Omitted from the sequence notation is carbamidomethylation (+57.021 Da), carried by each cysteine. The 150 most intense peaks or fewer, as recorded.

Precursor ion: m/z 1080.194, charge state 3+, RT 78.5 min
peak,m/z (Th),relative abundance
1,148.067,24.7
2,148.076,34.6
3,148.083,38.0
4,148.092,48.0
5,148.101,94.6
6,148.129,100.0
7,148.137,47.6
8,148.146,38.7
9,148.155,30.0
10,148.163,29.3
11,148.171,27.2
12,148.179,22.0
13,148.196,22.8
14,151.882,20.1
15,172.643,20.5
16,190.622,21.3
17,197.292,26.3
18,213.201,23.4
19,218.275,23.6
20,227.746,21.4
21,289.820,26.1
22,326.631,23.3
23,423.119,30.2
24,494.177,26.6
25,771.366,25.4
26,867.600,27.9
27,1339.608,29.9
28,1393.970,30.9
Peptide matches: no confident match
Observed mass: 3237.560 Da

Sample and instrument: The biological material was derived from Homo sapiens. Purified dynactin crosslinked with BS3, acetone precipitated, reduced, alkylated, Lys-C/trypsin digested; crosslinks enriched by SCX or peptide SEC fractionation; nanoLC on 50 cm EASY-Spray column, Orbitrap Fusion Lumos data-dependent acquisition. Sample conditions: run type: fraction series; material: purified dynactin complex from brain; treatment: BS3 crosslinking; dose: 1.5 mM BS3; time: 2 hours crosslinking at 4 °C; extract: strong cation exchange crosslink enrichment; fraction: SCX fractions 22-23. The proteins underwent trypsin digestion. Run on Orbitrap Fusion Lumos.